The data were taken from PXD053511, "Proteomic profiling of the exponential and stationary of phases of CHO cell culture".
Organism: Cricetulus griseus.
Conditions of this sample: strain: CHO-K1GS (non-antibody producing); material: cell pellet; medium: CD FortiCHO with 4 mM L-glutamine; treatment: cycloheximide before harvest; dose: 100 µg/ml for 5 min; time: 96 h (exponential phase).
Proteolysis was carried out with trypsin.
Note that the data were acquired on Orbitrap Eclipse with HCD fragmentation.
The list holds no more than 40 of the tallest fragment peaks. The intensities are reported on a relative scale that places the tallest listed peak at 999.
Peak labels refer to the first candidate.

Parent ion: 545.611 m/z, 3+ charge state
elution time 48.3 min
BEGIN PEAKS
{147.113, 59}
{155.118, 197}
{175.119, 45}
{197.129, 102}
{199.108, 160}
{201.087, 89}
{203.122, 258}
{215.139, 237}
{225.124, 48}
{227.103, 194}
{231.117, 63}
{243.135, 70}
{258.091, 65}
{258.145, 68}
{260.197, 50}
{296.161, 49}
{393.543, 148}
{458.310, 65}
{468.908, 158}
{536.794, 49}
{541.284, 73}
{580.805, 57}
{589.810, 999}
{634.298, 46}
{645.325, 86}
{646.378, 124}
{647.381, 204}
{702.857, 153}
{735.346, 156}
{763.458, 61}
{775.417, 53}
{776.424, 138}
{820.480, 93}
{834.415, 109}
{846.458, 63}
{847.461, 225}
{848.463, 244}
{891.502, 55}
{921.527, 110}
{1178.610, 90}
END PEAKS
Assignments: 589.81 y11++, 203.12 a2, 227.10 int PE, 199.11 int PE-CO, 468.91 y13+++, 702.86 y13++, 921.53 y9, 820.48 y8, 1178.61 y11, 645.33 y12-H2O++, 541.28 y10++, 258.09 int PC[+57.0215], 458.31 y4, 231.12 b2, 763.46 y7, 580.81 y11-H2O++, 175.12 y1
Proposed peptide: VMPEPC[+57.0215]TGPAHGLLR
Reliability: 0.99
Modifications: carbamidomethylation on C6 | Formula: C70H115N21O20S2 | Explained intensity: 51% | Measured neutral mass: 1633.811 Da